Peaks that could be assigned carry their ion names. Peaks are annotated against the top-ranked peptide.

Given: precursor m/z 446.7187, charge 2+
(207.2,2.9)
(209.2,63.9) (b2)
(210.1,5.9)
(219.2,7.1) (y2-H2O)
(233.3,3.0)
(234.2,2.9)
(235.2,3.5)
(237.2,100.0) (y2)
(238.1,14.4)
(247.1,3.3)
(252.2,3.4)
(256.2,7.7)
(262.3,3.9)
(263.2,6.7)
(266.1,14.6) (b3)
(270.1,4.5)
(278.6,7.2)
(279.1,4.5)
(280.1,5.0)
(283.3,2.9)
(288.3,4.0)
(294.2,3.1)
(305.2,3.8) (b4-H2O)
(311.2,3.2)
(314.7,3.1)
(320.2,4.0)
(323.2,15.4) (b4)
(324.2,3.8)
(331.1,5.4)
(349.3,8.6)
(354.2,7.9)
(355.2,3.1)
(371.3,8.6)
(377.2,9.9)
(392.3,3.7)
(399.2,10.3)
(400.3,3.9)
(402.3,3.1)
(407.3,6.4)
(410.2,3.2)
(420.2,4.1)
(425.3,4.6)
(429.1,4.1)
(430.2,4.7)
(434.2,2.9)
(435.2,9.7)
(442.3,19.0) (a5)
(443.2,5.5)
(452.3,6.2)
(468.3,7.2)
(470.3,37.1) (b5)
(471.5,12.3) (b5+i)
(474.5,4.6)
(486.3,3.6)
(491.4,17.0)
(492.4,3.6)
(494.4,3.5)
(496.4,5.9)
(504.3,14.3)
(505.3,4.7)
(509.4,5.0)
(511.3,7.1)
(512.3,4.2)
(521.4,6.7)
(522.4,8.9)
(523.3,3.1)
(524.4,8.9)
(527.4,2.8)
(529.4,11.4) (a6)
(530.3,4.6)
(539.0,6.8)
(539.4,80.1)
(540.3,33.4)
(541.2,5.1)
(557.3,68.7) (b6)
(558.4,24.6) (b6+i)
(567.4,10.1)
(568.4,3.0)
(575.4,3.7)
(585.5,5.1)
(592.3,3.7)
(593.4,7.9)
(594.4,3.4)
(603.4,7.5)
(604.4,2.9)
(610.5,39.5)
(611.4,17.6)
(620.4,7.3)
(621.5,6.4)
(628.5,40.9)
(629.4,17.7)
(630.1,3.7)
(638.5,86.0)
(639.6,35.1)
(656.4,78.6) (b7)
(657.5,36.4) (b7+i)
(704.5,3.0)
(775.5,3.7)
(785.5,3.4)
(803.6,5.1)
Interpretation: AHGGFSVFA - 0.98
Formula: C42H57N11O11
Bonds covered: 6 of 8
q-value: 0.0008
Measured neutral mass: 891.423 Da
Specificity: one end was not made by the enzyme

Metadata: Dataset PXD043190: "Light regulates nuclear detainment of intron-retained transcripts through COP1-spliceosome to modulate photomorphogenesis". The sample derives from Arabidopsis thaliana. Recorded for this sample: genotype: DCS4 overexpression (Flag tag); treatment: immunoprecipitation bait DCS4 (Flag tag). Digestion protease: trypsin. Spectra from Orbitrap Fusion, fragmentation method HCD. Expect fragment mass errors of up to 0.5 m/z.